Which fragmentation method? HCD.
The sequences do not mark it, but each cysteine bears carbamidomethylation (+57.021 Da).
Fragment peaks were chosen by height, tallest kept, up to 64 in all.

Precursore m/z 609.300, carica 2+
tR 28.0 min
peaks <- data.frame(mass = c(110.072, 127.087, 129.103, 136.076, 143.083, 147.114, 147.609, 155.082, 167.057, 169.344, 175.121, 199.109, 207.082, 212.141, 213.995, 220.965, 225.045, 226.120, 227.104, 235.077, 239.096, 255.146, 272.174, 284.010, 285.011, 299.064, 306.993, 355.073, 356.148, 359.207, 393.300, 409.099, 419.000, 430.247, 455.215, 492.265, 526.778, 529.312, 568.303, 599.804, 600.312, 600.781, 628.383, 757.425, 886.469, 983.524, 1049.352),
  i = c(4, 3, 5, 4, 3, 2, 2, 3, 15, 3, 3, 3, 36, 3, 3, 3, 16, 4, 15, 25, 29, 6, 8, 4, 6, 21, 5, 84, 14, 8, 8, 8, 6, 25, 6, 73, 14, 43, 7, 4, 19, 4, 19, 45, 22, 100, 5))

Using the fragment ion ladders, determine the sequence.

Precursor at m/z 609.300 and 2+, hence neutral mass 1216.585 Da.

y ladder, read from the C-terminal end, beginning with water plus a proton (19.018):
y1 175.121: +156.103 = R
y2 272.174: +97.053 = P
y3 359.207: +87.033 = S
y4 430.247: +71.040 = A
y5 529.312: +99.065 = V
y6 628.383: +99.071 = V
y7 757.425: +129.042 = E
y8 886.469: +129.044 = E
y9 983.524: +97.055 = P
The last y ion falls 234.07 short of MH+, which corresponds to a gap that fits M(+15.99) + S (order open)

These steps get as far as [234.07]PEEVVASPR, leaving the gaps open.

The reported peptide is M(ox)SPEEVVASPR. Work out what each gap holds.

234.07 Da is M(ox)S, whose residues add up to 234.067.
The whole peptide comes to 1216.576 Da, against 1216.585 measured.

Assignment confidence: very strong, 99%
Peak annotations:
* 175.121 = y1
* 199.109 = internal PE-CO
* 207.082 = a2
* 227.104 = internal PE
* 235.077 = b2
* 255.146 = y2-NH3
* 272.174 = y2
* 356.148 = internal PEE
* 359.207 = y3
* 430.247 = y4
* 455.215 = internal PEEV
* 492.265 = y9^2+
* 526.778 = y10-H2O^2+
* 529.312 = y5
* 628.383 = y6
* 757.425 = y7
* 886.469 = y8
* 983.524 = y9